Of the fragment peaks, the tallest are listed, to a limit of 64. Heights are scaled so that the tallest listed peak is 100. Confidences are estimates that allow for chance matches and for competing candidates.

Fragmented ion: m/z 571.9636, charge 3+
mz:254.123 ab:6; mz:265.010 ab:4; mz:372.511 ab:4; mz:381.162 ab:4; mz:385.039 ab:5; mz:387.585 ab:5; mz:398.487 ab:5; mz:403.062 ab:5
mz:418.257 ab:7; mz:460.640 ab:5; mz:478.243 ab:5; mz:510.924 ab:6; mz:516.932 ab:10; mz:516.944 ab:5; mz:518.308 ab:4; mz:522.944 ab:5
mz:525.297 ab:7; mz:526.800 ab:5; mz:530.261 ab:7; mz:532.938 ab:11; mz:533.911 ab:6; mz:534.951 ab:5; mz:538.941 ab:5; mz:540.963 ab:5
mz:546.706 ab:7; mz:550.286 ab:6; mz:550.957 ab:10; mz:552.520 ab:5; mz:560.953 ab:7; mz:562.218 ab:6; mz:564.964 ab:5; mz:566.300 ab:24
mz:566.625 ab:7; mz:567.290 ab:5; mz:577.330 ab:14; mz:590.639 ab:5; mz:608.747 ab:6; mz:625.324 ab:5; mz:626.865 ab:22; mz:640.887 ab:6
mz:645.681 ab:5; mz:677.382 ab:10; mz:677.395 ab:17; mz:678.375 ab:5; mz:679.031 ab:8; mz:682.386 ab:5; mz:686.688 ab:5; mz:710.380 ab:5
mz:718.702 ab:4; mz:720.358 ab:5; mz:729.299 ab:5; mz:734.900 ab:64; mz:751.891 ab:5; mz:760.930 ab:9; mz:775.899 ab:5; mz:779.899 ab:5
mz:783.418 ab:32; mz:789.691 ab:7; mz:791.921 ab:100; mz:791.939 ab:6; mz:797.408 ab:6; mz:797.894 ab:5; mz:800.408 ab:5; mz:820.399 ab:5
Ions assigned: 783.418 (y6), 526.800 (y8(2+) +IR), 577.330 (y9(2+) +T), 626.865 (y10(2+) +V), 677.382 (y11(2+) +T), 734.900 (y12(2+) +D), 791.921 (y13(2+) +N)
Sequence: MNDTVTIRTRKFMT
Probability correct: 50%
Other possibilities: MNDTVTLRTRKFMT (50%)
Neutral mass: 1712.869 Da

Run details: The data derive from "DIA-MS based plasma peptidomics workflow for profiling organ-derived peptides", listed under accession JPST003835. Sample species: Mus musculus. Experimental condition: material: pancreas; extract: endogenous peptide extract. No protease digestion was performed before the peptides were measured. Run on timsTOF HT.